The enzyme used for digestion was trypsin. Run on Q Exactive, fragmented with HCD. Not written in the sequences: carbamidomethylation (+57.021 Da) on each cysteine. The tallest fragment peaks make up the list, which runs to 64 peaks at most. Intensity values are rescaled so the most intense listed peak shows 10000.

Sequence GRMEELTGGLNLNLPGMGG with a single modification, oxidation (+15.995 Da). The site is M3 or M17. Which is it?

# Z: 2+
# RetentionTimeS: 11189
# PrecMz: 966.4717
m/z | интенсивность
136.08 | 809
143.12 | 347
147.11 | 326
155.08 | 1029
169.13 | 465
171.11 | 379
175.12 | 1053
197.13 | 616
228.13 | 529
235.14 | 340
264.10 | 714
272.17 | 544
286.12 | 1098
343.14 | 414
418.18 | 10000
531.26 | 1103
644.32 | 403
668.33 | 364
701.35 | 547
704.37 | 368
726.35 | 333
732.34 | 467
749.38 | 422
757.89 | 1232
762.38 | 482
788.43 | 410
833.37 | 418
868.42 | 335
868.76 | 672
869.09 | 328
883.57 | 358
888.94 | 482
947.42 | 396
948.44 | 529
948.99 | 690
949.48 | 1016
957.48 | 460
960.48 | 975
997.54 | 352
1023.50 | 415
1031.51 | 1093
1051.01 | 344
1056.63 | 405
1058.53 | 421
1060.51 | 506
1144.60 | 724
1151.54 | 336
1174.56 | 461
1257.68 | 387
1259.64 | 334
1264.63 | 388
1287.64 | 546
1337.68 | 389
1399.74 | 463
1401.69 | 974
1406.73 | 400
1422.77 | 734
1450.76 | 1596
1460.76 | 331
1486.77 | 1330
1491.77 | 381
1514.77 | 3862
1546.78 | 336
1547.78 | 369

M3 is the site: GRM(ox)EELTGGLNLNLPGMGG. M3 accounts for y5 at 418.18, b14^2 at 757.89 and b14 at 1514.77, which M17 cannot do.

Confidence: 0.99
Ion assignments:
- internal GL-28, 143.12
- internal PG, 155.08
- internal GL, 171.11
- internal LN, 228.13
- y3, 264.10
- internal PGM, 286.12
- internal PGMG, 343.14
- y5, 418.18
- y6, 531.26
- b12^2, 644.32
- b13^2, 701.35
- b6, 732.34
- b14-17^2, 749.38
- b14^2, 757.89
- b9, 947.42
- b10, 1060.51
- b11, 1174.56
- a12, 1259.64
- b12, 1287.64
- b13-64, 1337.68
- b13, 1401.69
- b14-64, 1450.76
- a14, 1486.77
- b14, 1514.77